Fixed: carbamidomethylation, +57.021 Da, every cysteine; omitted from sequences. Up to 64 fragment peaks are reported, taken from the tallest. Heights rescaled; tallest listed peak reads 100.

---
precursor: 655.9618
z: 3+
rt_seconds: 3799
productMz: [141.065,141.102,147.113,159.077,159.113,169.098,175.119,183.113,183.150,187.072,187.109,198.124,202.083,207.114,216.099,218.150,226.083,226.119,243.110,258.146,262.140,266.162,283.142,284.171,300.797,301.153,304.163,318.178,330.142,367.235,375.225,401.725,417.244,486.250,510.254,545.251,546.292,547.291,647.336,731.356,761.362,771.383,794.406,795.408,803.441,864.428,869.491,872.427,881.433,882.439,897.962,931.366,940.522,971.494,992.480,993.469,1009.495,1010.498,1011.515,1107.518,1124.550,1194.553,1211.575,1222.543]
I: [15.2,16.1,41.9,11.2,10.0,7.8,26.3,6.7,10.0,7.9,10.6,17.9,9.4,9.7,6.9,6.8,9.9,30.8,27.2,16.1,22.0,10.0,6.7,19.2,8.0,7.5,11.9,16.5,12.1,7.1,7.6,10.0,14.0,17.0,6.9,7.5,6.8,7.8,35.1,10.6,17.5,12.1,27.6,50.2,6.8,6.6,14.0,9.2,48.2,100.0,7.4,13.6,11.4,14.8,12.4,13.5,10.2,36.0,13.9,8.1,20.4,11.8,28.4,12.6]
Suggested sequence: ADYESHN[Deamidated]LYTCEVVHK
Match probability: 0.70
Assignments: y1 = 147.113; y2 = 284.171; b8 = 931.366; y6 = 771.383; a2 = 159.077; y2-H2O = 266.162; y7 = 872.427; b2 = 187.072

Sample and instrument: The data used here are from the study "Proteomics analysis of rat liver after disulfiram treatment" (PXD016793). The sample material stems from Rattus norvegicus. The sample: strain: Sprague-Dawley; material: liver; treatment: none (standard diet alone); dose: 0 mg/kg body weight; medium: standard diet; time: 12 weeks. Digestion enzyme: trypsin. Acquisition: HCD on Q Exactive.